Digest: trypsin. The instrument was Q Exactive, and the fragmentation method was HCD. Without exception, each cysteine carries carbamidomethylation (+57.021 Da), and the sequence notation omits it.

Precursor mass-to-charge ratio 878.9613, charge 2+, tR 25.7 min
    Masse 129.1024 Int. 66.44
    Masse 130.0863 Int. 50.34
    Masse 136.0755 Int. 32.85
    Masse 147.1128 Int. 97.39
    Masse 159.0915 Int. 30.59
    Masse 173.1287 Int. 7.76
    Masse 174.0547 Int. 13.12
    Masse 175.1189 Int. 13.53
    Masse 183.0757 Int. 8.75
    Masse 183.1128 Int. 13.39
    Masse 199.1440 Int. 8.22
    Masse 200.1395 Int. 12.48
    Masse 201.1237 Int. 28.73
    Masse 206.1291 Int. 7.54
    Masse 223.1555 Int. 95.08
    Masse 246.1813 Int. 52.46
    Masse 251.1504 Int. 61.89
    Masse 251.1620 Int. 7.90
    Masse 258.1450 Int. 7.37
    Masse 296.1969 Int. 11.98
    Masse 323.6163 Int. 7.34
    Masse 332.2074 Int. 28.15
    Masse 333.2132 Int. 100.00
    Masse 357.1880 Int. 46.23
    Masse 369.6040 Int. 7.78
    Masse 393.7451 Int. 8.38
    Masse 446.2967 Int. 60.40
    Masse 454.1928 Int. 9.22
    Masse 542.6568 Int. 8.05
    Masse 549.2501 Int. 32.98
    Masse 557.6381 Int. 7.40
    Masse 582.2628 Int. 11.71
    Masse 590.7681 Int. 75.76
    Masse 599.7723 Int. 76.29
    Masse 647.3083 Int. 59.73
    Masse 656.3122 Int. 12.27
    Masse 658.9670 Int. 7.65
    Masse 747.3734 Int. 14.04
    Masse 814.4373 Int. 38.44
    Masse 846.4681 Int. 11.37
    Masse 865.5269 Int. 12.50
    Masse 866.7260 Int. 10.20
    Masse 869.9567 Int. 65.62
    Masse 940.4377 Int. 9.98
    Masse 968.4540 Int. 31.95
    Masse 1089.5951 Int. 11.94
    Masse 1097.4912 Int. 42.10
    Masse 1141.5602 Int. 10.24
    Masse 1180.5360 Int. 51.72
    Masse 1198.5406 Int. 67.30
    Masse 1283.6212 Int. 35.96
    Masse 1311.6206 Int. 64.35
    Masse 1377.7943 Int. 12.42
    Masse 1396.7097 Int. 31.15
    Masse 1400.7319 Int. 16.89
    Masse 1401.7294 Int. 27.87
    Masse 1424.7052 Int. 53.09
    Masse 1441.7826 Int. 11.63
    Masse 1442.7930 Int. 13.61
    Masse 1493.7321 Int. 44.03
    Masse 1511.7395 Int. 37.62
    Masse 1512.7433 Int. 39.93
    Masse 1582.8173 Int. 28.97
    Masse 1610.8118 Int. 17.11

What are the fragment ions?
147.1128 y1 +K, 246.1813 y2 +V, 333.2132 y3 +S, 446.2967 y4 +L, 1400.7319 y12, 814.4373 y14++ +AR, 357.1880 b3 +EAR, 968.4540 b8, 1097.4912 b9 +E, 549.2501 b9++, 1198.5406 b10 +T, 599.7723 b10++, 1311.6206 b11 +I, 656.3122 b11++, 1424.7052 b12 +L, 1511.7395 b13 +S, 1610.8118 b14 +V, 129.1024 y1-H2O, 130.0863 y1-NH3, 183.0757 b2-H2O, 1180.5360 b10-H2O, 590.7681 b10-H2O++, 647.3083 b11-H2O++, 1493.7321 b13-H2O, 747.3734 b13-H2O++, 1283.6212 a11, 1396.7097 a12, 1582.8173 a14, 869.9567 prec-H2O++, 173.1287 int. LS-CO, 183.1128 int. LS-H2O, 201.1237 int. LS, 136.0755 imm(Y), 1401.7294 y12 13C, 1512.7433 b13 13C

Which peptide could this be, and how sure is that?
EARPTYSYETILSVK
Assignment confidence: 99%